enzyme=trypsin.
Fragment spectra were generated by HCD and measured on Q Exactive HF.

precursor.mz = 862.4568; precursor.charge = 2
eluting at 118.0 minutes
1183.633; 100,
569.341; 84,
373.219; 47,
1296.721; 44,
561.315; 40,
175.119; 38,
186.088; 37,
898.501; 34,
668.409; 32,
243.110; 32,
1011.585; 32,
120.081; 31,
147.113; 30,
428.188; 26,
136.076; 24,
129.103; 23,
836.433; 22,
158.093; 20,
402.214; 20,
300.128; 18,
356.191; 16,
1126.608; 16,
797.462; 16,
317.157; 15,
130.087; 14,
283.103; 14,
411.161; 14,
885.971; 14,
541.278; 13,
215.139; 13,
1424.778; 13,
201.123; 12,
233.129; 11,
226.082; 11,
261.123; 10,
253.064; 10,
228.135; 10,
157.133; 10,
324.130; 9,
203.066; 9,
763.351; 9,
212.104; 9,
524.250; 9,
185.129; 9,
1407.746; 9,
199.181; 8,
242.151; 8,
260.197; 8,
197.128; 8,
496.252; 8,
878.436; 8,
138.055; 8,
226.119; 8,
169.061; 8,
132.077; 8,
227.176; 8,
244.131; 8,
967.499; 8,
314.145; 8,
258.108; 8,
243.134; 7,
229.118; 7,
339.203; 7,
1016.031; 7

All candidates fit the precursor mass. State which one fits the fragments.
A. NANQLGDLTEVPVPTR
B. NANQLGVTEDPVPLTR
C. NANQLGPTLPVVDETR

A. The counts of b and y ions that match are 14 for A, 10 for B and 9 for C.

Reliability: 0.99
Assigned peaks: a2 = 158.093, b2-NH3 = 169.061, y1 = 175.119, b2 = 186.088, int(VP) = 197.128, int(DL-CO) = 201.123, int(LT) = 215.139, int(DL) = 229.118, int(QL) = 242.151, int(NQ) = 243.110, b3-NH3 = 283.103, b3 = 300.128, int(ANQ) = 314.145, y3-NH3 = 356.191, y3 = 373.219, b4-NH3 = 411.161, b4 = 428.188, b5-NH3 = 524.250, b5 = 541.278, y5 = 569.341, y6 = 668.409, y8 = 898.501, y9 = 1011.585, y10 = 1126.608, y11 = 1183.633, y12 = 1296.721, y13-NH3 = 1407.746, y13 = 1424.778